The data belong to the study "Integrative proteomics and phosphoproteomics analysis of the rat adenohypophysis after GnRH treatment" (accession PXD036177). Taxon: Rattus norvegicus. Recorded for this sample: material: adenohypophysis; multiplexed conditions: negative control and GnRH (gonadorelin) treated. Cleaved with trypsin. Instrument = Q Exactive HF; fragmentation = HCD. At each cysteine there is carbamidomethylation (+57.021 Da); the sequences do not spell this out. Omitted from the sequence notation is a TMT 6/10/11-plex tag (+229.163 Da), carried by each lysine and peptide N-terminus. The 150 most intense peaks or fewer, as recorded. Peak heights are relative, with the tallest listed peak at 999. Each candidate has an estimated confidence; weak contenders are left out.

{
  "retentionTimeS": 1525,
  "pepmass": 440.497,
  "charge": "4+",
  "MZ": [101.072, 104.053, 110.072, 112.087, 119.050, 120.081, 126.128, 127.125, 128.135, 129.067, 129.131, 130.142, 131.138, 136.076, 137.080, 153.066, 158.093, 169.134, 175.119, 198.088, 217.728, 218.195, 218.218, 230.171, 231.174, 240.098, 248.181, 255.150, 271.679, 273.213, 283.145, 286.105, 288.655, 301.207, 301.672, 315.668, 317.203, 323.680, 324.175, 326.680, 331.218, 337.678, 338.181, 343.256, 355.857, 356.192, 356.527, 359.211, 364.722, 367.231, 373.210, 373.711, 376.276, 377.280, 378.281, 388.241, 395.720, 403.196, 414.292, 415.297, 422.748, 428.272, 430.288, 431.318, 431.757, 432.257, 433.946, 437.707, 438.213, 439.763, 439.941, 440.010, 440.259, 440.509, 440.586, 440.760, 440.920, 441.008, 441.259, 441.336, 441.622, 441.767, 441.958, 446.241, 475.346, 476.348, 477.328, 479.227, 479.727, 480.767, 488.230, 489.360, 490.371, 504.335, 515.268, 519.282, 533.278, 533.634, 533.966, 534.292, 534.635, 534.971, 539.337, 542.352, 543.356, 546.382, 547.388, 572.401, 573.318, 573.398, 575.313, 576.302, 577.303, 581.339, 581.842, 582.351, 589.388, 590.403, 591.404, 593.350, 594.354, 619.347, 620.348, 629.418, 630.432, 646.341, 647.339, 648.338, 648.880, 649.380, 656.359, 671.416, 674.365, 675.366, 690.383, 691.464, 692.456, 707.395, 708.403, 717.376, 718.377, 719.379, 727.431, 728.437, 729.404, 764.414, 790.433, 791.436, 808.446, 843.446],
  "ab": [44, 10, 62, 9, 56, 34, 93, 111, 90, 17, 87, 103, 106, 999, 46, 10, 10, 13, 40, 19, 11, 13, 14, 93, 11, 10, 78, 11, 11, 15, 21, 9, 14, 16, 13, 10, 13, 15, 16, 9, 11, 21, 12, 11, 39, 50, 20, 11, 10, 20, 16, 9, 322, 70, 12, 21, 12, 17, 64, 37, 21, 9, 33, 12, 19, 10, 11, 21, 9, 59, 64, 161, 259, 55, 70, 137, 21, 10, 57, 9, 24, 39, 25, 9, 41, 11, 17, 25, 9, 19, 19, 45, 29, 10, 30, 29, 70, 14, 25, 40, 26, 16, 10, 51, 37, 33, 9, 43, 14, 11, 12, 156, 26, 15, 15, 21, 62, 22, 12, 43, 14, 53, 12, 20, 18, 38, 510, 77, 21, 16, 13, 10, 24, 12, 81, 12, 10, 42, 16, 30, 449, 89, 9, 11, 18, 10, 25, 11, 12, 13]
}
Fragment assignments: 376.276 (y1+), 475.346 (y2+), 572.401 (y3+), 317.203 (b1+), 337.678 (b4++), 403.196 (b5++), 437.707 (b6-H2O++), 488.230 (b7-H2O++), 104.053 (immonium M), 110.072 (immonium H), 136.076 (immonium Y), 230.171 (whole tag), 126.128 (reporter), 127.125 (reporter), 128.135 (reporter), 129.131 (reporter), 130.142 (reporter), 131.138 (reporter), 137.080 (immonium Y M+1), 231.174 (whole tag M+1), 338.181 (b4++ M+1), 377.280 (y1+ M+1), 378.281 (y1+ M+2), 438.213 (b6-H2O++ M+1), 476.348 (y2+ M+1)
Assignment: SHGYMSTPPPVK, 70% or anything else, 30%
Precursor neutral mass: 1757.959 Da